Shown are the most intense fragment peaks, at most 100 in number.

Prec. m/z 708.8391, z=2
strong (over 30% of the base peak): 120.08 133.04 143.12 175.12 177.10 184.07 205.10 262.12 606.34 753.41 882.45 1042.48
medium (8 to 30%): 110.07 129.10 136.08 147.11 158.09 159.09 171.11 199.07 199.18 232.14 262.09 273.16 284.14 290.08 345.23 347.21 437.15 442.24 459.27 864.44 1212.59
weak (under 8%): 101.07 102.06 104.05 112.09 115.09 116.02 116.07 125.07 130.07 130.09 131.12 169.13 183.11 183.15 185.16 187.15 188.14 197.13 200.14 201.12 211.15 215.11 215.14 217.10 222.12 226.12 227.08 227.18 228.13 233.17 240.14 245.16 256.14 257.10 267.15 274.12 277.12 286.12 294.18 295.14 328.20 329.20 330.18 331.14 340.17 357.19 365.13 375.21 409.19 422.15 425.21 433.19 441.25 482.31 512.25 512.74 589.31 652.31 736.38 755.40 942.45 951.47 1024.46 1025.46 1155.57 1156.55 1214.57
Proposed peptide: GFGLC[Carbamidomethyl]EFFNLGR
Certainty: near certain
Could also be: nothing close
Error: -1.4 ppm; Share of listed intensity explained: 74%; Backbone bonds with an ion: 10 of 11; Taxon: Neurospora crassa
Fragment annotation:
y1 +R 175.12
y2 +G 232.14
y3 +L 345.23
y4 +N 459.27
y5 +F 606.34
y6 +F 753.41
y7 +E 882.45
y8 +C[Carbamidomethyl] 1042.48
y9 +L 1155.57
y10 +G 1212.59
b2 +GF 205.10
b3 +G 262.12
b4 +L 375.21
y1-NH3 158.09
y2-NH3 215.11
y3-NH3 328.20
y4-NH3 442.24
y5-NH3 589.31
y6-NH3 736.38
y7-H2O 864.44
y8-NH3 1025.46
y8-H2O 2+ 512.74
b4-H2O 357.19
a2 177.10
a4 347.21
GL-CO internal 143.12
GL internal 171.11
NL-CO internal 200.14
NL internal 228.13
C[Carbamidomethyl]E-CO internal 262.09
FF-CO internal 267.15
LC[Carbamidomethyl] internal 274.12
EF internal 277.12
C[Carbamidomethyl]E internal 290.08
FF internal 295.14
GLC[Carbamidomethyl] internal 331.14
C[Carbamidomethyl]EF internal 437.15
immonium E 102.06
immonium R-NH3 112.09
immonium F 120.08
immonium C(cam) 133.04

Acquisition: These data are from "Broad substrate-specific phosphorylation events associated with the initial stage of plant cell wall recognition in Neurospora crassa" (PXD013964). Taxon: Neurospora crassa. Conditions of this sample: strain: FGSC 2489; genotype: wild type; medium: Vogel's salts, pre-grown on 2% sucrose; treatment: D-xylose; dose: 2 mM; time: 2 minute. Enzymatic digestion was performed using trypsin. Measured on Q Exactive.